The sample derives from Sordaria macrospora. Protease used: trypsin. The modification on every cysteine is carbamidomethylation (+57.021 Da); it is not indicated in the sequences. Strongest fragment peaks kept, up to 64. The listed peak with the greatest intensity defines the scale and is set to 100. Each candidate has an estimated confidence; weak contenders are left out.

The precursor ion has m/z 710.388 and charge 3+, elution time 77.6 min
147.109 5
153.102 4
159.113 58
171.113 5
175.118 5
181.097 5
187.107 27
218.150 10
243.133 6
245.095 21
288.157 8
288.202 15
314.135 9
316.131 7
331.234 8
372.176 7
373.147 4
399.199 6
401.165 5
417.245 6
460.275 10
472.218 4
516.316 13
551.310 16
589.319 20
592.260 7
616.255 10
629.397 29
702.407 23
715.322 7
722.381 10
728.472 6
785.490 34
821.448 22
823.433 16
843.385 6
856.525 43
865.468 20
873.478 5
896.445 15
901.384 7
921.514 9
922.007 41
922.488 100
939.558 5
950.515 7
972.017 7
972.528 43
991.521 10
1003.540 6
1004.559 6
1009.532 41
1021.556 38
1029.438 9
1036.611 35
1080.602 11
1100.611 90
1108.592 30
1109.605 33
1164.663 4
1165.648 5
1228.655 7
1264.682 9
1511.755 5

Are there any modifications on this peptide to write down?
No reportable modification.

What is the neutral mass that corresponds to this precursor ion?
Evaluating 3 × (m/z − 1.00728) gives 2128.142 Da.

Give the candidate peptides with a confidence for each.
SVTPPREELVVGYLEEIAK (confidence 99%)

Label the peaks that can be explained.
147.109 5 none
153.102 4 none
159.113 58 a2
171.113 5 none
175.118 5 none
181.097 5 none
187.107 27 b2
218.150 10 y2
243.133 6 EL internal
245.095 21 none
288.157 8 b3
288.202 15 none
314.135 9 none
316.131 7 none
331.234 8 y3
372.176 7 EEL internal
373.147 4 none
399.199 6 none
401.165 5 none
417.245 6 none
460.275 10 y4
472.218 4 none
516.316 13 none
551.310 16 none
589.319 20 y5
592.260 7 none
616.255 10 none
629.397 29 none
702.407 23 y6
715.322 7 none
722.381 10 PPREEL internal
728.472 6 none
785.490 34 none
821.448 22 none
823.433 16 none
843.385 6 none
856.525 43 none
865.468 20 y7
873.478 5 none
896.445 15 b8
901.384 7 none
921.514 9 y16^2
922.007 41 none
922.488 100 y8
939.558 5 none
950.515 7 none
972.017 7 y17^2
972.528 43 none
991.521 10 b9-H2O
1003.540 6 y9-H2O
1004.559 6 none
1009.532 41 b9
1021.556 38 y9
1029.438 9 none
1036.611 35 none
1080.602 11 a10
1100.611 90 none
1108.592 30 b10
1109.605 33 b10 13C
1164.663 4 none
1165.648 5 none
1228.655 7 none
1264.682 9 b12
1511.755 5 none

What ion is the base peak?
The peak at m/z 922.488 is assigned to y8, which represents the last 8 residues (GYLEEIAK), charge 1+.

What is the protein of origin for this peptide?
DUF292-domain-containing protein (SMACR_01828, A0A8S9A2Z4), residues 151 to 169.

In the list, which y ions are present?
y2, y3, y4, y5, y6, y7, y8, y9, y16 and y17.